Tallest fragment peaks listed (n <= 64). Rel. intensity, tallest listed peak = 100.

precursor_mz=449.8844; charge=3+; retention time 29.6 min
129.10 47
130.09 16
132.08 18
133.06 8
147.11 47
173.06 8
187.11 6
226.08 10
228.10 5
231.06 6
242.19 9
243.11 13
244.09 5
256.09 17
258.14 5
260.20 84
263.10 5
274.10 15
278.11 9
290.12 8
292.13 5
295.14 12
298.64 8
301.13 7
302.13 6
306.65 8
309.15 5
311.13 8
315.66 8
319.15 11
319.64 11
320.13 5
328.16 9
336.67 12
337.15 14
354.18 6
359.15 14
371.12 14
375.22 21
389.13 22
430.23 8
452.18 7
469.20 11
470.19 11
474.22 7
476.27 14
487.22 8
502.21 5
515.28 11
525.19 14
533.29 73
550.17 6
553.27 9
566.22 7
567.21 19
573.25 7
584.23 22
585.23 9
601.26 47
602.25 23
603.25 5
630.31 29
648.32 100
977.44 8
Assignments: {"129.10": "y1-H2O", "130.09": "y1-NH3", "147.11": "y1", "173.06": "int(N(+0.98)G)", "226.08": "b2-NH3", "231.06": "int(DD)", "242.19": "y2-H2O", "243.11": "b2", "256.09": "int(N(+0.98)GT-H2O)", "258.14": "y5-H2O 2+", "260.20": "y2", "274.10": "int(N(+0.98)GT)", "292.13": "b5-H2O 2+", "301.13": "b5 2+", "315.66": "y6-H2O 2+", "354.18": "b3-NH3", "375.22": "y3", "389.13": "int(N(+0.98)GTD)", "469.20": "b4-NH3", "476.27": "y4", "487.22": "b9 2+", "515.28": "y5-H2O", "533.29": "y5", "553.27": "y10 2+", "584.23": "b5-NH3", "601.26": "b5", "630.31": "y6-H2O", "648.32": "y6", "977.44": "y9"}
ID: NQKDDVN(+0.98)GTDLK
Match probability: 99%
Mods: deamidation on N7 | Elemental formula: C54H90N16O24 | Monoisotopic mass: 1346.6314 Da | Precursor error: -0.0 ppm | Explained intensity: 67% | Backbone bonds with an ion: 9 of 11 | Precursor neutral mass: 1346.631 Da

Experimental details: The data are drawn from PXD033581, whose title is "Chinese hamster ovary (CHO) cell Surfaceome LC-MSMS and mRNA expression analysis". The sample is from Cricetulus griseus. Sample conditions: strain: CHO cells; material: cells; extract: cell surface capture N-glycopeptides (biotin hydrazide, streptavidin, PNGaseF release). Proteins were subjected to digestion with trypsin. Note that the instrument was Q Exactive HF-X.